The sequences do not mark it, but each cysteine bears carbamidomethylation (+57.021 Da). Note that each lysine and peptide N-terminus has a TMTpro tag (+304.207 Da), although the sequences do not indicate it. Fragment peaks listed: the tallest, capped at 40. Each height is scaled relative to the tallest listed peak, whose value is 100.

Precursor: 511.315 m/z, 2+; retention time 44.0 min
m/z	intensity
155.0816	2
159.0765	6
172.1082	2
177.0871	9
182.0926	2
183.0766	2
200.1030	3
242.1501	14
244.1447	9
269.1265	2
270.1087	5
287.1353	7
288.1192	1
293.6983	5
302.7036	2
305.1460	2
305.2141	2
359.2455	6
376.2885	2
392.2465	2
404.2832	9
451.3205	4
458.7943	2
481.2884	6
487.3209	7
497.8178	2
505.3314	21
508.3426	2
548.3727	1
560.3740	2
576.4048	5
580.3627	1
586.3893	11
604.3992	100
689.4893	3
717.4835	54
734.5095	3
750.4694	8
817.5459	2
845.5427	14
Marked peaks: 177.0871 y2 +AS, 305.1460 y3 +Q, 404.2832 b1 +V, 505.3314 b2 +T, 604.3992 b3 +V, 717.4835 b4 +L, 845.5427 b5 +Q, 159.0765 y2-18, 287.1353 y3-18, 288.1192 y3-17, 487.3209 b2-18, 586.3893 b3-18, 376.2885 a1, 576.4048 a3, 689.4893 a4, 817.5459 a5, 172.1082 internal QA-28, 200.1030 internal QA, 242.1501 internal LQ, 305.2141 intact tag
Proposed peptides:
1. VTVLQAS (confident)
PTMs: only the fixed ones
Explained intensity: 80%
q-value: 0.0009
Neutral mass: 1020.615 Da

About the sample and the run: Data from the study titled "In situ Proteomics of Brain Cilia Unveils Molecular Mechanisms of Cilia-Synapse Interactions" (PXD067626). The sample was prepared from Mus musculus. Sample details: extract: streptavidin-enriched biotinylated proteins; fraction: fraction 6. Digestion of the proteins employed trypsin. The fragments were produced by HCD.